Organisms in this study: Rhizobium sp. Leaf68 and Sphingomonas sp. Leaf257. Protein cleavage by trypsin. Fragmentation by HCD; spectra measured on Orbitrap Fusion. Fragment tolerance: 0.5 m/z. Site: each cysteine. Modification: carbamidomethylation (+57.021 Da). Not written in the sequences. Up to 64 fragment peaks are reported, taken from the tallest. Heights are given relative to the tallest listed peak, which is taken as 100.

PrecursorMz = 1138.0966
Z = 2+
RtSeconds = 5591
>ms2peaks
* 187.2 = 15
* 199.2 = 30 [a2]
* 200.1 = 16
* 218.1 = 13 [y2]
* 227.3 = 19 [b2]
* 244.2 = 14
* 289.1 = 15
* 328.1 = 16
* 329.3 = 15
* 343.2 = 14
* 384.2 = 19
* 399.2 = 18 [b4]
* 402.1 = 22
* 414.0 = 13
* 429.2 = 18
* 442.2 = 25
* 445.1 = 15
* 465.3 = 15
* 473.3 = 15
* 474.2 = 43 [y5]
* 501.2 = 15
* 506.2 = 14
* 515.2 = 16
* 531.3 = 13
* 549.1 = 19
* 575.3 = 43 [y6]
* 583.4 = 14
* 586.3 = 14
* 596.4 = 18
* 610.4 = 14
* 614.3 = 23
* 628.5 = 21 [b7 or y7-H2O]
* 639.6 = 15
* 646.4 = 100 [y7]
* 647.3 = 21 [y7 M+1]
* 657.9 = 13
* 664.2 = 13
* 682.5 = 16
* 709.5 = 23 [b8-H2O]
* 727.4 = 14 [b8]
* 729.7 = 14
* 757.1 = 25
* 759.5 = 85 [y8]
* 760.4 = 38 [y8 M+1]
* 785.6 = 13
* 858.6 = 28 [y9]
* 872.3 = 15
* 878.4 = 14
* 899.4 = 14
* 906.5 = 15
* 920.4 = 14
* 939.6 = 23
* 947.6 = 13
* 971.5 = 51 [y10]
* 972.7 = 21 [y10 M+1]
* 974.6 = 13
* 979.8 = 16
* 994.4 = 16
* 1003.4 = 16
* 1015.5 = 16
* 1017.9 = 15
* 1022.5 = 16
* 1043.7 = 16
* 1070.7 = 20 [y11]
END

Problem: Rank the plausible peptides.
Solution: LIGDGGDVYEGEVLVIATGAQAK (secure, 99%)